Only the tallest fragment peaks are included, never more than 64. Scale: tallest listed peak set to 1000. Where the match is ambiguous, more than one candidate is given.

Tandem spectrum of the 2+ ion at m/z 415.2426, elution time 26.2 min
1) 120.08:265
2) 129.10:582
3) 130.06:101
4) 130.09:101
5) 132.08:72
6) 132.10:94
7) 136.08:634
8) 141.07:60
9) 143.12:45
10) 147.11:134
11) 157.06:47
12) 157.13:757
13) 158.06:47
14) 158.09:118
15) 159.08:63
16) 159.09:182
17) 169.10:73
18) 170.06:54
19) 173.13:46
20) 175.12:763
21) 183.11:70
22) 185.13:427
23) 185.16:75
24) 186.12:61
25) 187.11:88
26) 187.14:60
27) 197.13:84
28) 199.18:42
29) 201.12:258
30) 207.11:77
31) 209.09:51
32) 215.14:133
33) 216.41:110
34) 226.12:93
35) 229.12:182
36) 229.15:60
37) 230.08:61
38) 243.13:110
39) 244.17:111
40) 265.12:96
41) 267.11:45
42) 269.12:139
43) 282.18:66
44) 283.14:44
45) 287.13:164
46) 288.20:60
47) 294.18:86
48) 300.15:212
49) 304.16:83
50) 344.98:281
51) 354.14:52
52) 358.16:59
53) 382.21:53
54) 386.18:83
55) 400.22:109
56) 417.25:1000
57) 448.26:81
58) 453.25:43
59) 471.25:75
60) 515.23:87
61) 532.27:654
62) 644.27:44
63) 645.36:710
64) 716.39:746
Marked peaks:
175.12 y1 +R
304.16 y2 +E
417.25 y3 +L
645.36 y5 +DL
716.39 y6 +A
185.13 b2 +LA
300.15 b3 +D
158.09 y1-NH3
287.13 y2-NH3
400.22 y3-NH3
157.13 a2
201.12 internal DL-CO
215.14 internal LE-CO
229.12 internal DL
243.13 internal LE
Match: LADLLER (medium, 80%) / LAIDELR (very low, 15%)
Precursor neutral mass: 828.471 Da

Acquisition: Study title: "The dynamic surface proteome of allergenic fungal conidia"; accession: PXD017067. Experimental condition: organism: Alternaria alternata; material: resting conidia. The protease used was trypsin. Analysis was carried out on Q Exactive.